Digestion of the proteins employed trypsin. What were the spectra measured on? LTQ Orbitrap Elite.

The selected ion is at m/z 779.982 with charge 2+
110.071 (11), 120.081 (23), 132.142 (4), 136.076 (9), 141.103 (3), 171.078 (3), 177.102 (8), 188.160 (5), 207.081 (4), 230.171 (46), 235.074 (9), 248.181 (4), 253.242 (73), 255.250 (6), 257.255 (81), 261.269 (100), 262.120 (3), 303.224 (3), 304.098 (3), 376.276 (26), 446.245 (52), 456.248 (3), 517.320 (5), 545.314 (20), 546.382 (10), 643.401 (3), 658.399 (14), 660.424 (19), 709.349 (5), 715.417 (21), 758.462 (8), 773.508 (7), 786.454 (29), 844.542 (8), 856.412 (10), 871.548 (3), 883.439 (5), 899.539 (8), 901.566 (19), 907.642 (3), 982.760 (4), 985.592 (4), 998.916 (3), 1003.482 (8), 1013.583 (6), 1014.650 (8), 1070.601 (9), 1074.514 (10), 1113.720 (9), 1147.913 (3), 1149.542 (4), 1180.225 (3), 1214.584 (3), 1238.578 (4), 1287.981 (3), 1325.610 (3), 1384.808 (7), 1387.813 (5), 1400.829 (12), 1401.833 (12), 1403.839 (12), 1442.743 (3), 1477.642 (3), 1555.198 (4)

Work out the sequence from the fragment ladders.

The precursor, m/z 779.982 with charge state 2+, has neutral mass 1557.949 Da.

y ions: C-terminus first, starting mass water plus a proton (19.018):
y1 376.276: +357.258 = K(+229.16)
y3 546.382: +170.106 = possibly A + V, or G + L/I (order not shown)
y4 660.424: +114.042 = N
y5 773.508: +113.084 = L/I
y6 844.542: +71.034 = A
y7 901.566: +57.024 = G
y8 1014.650: +113.084 = L/I
y9 1113.720: +99.070 = V
Interval from the last y ion to the full peptide (MH+): 445.24 = possibly D + T, or E + S, after taking off the terminal +229.16 (order not shown)

b series from the N-terminal end, starting value H+ (1.007):
b2 446.245: +445.238 = possibly D + T, or E + S, after taking off the terminal +229.16 (order not shown)
b3 545.314: +99.069 = V
b4 658.399: +113.085 = L/I
b5 715.417: +57.018 = G
b6 786.454: +71.037 = A
b7 899.539: +113.085 = L/I
b8 1013.583: +114.044 = N
b9 1070.601: +57.018 = G
Mass difference, last b ion to MH+ minus H2O: 470.35 = possibly K(+229.16) + L/I (order not shown)

From b 1070.601, y 376.276 and the neutral mass: 113.09 = L/I

From these steps alone: (445.238 Da)VLGALNGLK[TMT6plex]. Read L as L or I.

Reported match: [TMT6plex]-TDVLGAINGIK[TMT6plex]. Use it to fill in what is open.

The gap of 445.238 is [TMT6plex]-TD, calculated 445.238.
Its calculated mass is 1557.950 Da, and the precursor gives 1557.949.

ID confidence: 99%
Interpreted peaks:
| m/z | ion |
|---|---|
| 230.17 | whole tag |
| 303.22 | a1 |
| 376.28 | y1 |
| 446.25 | b2 |
| 517.32 | a3 |
| 545.31 | b3 |
| 546.38 | y3 |
| 643.40 | y4-17 |
| 658.40 | b4 |
| 660.42 | y4 |
| 715.42 | b5 |
| 758.46 | a6 |
| 773.51 | y5 |
| 786.45 | b6 |
| 844.54 | y6 |
| 871.55 | a7 |
| 899.54 | b7 |
| 901.57 | y7 |
| 985.59 | a8 |
| 1013.58 | b8 |
| 1014.65 | y8 |
| 1070.60 | b9 |
| 1113.72 | y9 |